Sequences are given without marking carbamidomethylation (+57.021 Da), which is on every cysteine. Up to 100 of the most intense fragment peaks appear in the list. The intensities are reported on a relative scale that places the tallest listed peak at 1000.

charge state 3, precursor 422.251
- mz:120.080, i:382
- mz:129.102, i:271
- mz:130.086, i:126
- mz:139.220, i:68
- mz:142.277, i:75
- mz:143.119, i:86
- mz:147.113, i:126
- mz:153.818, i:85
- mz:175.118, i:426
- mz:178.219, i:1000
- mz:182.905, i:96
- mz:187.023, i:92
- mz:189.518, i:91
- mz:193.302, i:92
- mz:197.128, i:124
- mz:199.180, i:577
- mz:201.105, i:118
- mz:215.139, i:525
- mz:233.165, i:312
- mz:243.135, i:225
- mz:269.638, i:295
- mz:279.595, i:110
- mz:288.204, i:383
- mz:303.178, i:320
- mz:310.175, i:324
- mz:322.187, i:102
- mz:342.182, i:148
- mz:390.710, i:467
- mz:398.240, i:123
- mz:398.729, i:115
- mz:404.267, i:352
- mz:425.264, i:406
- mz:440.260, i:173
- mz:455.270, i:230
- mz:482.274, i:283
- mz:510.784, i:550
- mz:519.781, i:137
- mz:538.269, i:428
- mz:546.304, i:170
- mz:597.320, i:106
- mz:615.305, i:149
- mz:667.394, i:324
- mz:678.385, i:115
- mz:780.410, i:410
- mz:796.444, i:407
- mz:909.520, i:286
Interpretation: LLELEK(+114.04)HIR (0.99)
Calculated monoisotopic mass: 1263.7299 Da
Explained intensity: 33%
Source protein: 3-keto-steroid reductase/17-beta-hydroxysteroid dehydrogenase 7 (HSD17B7, P56937)
Location: 316-324
Explained peaks:
* 175.118 = y1
* 288.204 = y2
* 425.264 = y3
* 667.394 = y4
* 796.444 = y5
* 398.729 = y5++
* 909.520 = y6
* 455.270 = y6++
* 519.781 = y7++
* 510.784 = y7-H2O++
* 199.180 = a2

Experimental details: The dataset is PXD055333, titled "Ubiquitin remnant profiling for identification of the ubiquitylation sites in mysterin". Species sampled: Homo sapiens. The sample: strain: HEK293T; material: cells; genotype: mysterin RING finger and RZ finger mutant (H4014N/H4509A) overexpression; extract: K-ε-GG ubiquitin remnant peptide enrichment. Proteins were cut into peptides with trypsin. Spectra were acquired by HCD fragmentation; the instrument was Orbitrap Fusion Lumos.